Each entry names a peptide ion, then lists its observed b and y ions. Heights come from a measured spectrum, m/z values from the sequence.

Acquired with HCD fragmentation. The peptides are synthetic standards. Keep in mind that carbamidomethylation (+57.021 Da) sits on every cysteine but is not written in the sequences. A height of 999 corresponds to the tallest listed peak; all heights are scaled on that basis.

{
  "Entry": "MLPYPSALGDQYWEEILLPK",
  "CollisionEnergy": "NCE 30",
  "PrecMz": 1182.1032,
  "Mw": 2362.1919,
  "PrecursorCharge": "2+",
  "x": [147.113, 244.166, 245.132, 342.185, 357.250, 470.334, 505.248, 583.418, 712.460, 760.370, 841.503, 873.454, 929.983, 930.475, 1011.515, 1027.582, 1060.041, 1116.583, 1190.646, 1318.704, 1433.731, 1490.753, 1603.837, 1674.874, 1761.906, 1858.958],
  "abundance": [60, 999, 290, 250, 220, 120, 60, 70, 50, 70, 70, 40, 639, 879, 60, 100, 190, 30, 80, 90, 60, 230, 80, 10, 20, 90],
  "annotation": ["y1", "y2", "b2", "b3", "y3", "y4", "b4", "y5", "y6", "b7", "y7", "b8", "y16^2+", "b9", "y17^2+", "y8", "y18^2+", "y19^2+", "y9", "y10", "y11", "y12", "y13", "y14", "y15", "y16"]
}

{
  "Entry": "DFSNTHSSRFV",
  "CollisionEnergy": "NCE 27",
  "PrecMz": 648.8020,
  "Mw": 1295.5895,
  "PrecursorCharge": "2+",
  "x": [263.103, 350.135, 366.693, 417.217, 474.238, 508.288, 516.728, 517.754, 565.225, 590.263, 591.289, 595.320, 732.379, 789.316, 833.426, 947.469, 1034.501],
  "abundance": [472, 180, 208, 125, 278, 222, 361, 805, 166, 305, 833, 916, 999, 139, 486, 305, 597],
  "annotation": ["b2", "b3", "y6^2+", "y7^2+", "y8^2+", "y4", "b9^2+", "y9^2+", "b5", "b10^2+", "y10^2+", "y5", "y6", "b7", "y7", "y8", "y9"]
}

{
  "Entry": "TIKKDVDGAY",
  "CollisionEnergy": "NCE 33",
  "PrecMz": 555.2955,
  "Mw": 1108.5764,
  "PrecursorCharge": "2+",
  "x": [182.081, 215.139, 253.118, 310.140, 343.234, 400.729, 429.240, 448.230, 464.759, 504.772, 685.424, 767.357, 800.451, 857.473, 895.452, 928.510, 1008.536],
  "abundance": [999, 160, 170, 30, 20, 70, 50, 60, 130, 30, 110, 90, 120, 90, 400, 280, 20],
  "annotation": ["y1", "b2", "y2", "y3", "b3", "b7^2+", "b8^2+", "y8^2+", "b9^2+", "y9^2+", "b6", "y7", "b7", "b8", "y8", "b9", "y9"]
}

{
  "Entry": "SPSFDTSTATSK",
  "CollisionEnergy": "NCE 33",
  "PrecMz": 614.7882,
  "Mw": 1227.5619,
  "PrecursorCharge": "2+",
  "x": [147.113, 185.092, 234.145, 272.124, 335.193, 406.230, 419.193, 479.230, 507.277, 534.219, 571.272, 594.309, 635.267, 695.357, 810.384, 957.452, 995.432, 1044.484, 1141.537],
  "abundance": [220, 999, 280, 310, 290, 170, 40, 20, 190, 100, 609, 260, 40, 500, 879, 589, 10, 829, 20],
  "annotation": ["y1", "b2", "y2", "b3", "y3", "y4", "b4", "y9^2+", "y5", "b5", "y11^2+", "y6", "b6", "y7", "y8", "y9", "b10", "y10", "y11"]
}

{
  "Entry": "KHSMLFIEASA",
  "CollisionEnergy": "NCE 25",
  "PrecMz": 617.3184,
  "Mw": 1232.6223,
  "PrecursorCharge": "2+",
  "x": [177.087, 248.124, 266.161, 353.193, 372.697, 377.167, 429.239, 484.234, 490.251, 493.760, 529.279, 572.795, 597.318, 637.319, 744.386, 750.403, 857.470, 881.444, 986.513, 1057.550, 1144.582],
  "abundance": [809, 240, 100, 40, 50, 180, 170, 60, 90, 629, 999, 679, 210, 70, 320, 20, 460, 20, 470, 519, 10],
  "annotation": ["y2", "y3", "b2", "b3", "b6^2+", "y4", "b7^2+", "b4", "y5", "b8^2+", "b9^2+", "b10^2+", "b5", "y6", "b6", "y7", "b7", "y8", "b8", "b9", "b10"]
}

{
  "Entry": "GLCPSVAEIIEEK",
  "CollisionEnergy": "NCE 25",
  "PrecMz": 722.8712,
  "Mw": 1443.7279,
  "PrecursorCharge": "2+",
  "x": [171.113, 276.155, 331.143, 405.198, 518.282, 557.803, 614.297, 631.366, 637.818, 760.409, 831.446, 930.514, 1017.546, 1114.599, 1274.630],
  "abundance": [50, 20, 390, 30, 30, 140, 20, 20, 749, 40, 140, 30, 50, 999, 60],
  "annotation": ["b2", "y2", "b3", "y3", "y4", "y10^2+", "b6", "y5", "y11^2+", "y6", "y7", "y8", "y9", "y10", "y11"]
}